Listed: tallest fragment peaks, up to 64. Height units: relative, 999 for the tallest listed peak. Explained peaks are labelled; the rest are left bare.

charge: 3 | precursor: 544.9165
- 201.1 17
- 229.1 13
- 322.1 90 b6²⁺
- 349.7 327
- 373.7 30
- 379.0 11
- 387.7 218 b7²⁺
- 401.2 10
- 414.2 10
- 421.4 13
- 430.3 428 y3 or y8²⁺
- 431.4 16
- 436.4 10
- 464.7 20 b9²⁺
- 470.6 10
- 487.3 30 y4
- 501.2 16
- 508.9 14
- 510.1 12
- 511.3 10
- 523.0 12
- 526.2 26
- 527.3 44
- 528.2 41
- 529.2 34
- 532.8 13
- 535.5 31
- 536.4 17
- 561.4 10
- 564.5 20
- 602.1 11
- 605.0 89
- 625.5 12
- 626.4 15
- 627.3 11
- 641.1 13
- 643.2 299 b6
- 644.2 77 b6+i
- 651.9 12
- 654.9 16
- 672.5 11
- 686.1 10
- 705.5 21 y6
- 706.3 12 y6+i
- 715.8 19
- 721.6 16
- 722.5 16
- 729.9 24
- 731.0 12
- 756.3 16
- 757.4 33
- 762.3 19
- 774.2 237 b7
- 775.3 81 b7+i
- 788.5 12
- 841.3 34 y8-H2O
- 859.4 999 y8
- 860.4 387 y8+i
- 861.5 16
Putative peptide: MAQTNPMPGSMGPWK
Certainty: confident
Molecular formula: C70H109N19O20S3; Share of listed intensity explained: 72%; Cleavages seen: 4 of 14; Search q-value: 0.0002; Order taken from the database: M1-P6, P8-G9, S10-M11, G12-K15

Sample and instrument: The sample was obtained from Rattus norvegicus. Recorded for this sample: strain: Brown Norway; material: retina. The protease here was trypsin. Recorded on LTQ Orbitrap Velos. Fragment m/z values are accurate only to about 0.5.